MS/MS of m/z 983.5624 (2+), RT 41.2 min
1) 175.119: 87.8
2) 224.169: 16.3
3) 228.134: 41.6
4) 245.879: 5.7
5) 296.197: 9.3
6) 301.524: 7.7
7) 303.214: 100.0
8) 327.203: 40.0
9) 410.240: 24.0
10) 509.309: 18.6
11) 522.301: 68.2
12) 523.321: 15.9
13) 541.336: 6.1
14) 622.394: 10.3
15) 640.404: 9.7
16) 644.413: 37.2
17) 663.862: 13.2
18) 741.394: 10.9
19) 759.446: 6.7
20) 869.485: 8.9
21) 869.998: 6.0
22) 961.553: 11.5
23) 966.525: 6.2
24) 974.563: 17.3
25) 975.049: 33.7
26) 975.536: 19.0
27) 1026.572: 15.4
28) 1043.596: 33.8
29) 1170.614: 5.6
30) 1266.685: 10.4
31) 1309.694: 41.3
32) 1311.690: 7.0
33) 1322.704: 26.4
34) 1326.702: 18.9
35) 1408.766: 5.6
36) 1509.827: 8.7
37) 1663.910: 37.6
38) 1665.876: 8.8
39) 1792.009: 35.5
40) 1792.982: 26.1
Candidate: INVLTVPADQRDVLEKR
Confidence in the match: 99%
Other candidates: none
Modifications: none | Molecular formula: C85H148N26O27 | Calculated monoisotopic mass: 1965.1007 Da | Precursor mass error: +4.8 ppm | Matched intensity: 78% | Cleavages seen: 9 of 16 | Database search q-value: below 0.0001 | Order not fixed by the main ion series: I1-N2, L4-T5, P7-D9, Q10-R11, V13-E15
Marked peaks: [(175.119, "y1"), (228.134, "b2"), (303.214, "y2"), (327.203, "b3"), (522.301, "y8²⁺"), (523.321, "b5-H2O"), (541.336, "b5"), (622.394, "b6-H2O"), (640.404, "b6"), (644.413, "y5"), (663.862, "y11²⁺"), (759.446, "y6"), (869.998, "y15²⁺"), (974.563, "p-H2O²⁺"), (975.049, "p-NH3²⁺"), (1026.572, "y8-NH3"), (1043.596, "y8"), (1309.694, "y11-NH3"), (1322.704, "b12"), (1326.702, "y11"), (1408.766, "y12-NH3"), (1663.910, "b15"), (1792.009, "b16")]

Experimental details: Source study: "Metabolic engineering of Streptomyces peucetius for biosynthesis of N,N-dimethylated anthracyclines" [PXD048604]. Species of origin: Streptomyces peucetius subsp. caesius. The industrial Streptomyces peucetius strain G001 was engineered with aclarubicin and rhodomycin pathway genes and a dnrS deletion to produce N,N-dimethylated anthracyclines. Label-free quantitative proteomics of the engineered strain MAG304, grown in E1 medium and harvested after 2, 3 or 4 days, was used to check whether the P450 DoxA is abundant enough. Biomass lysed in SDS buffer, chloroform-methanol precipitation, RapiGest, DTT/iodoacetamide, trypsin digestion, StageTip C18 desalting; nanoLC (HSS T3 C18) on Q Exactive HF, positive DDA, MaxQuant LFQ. Cleavage enzyme: trypsin. Run on Q Exactive HF, fragmented with HCD.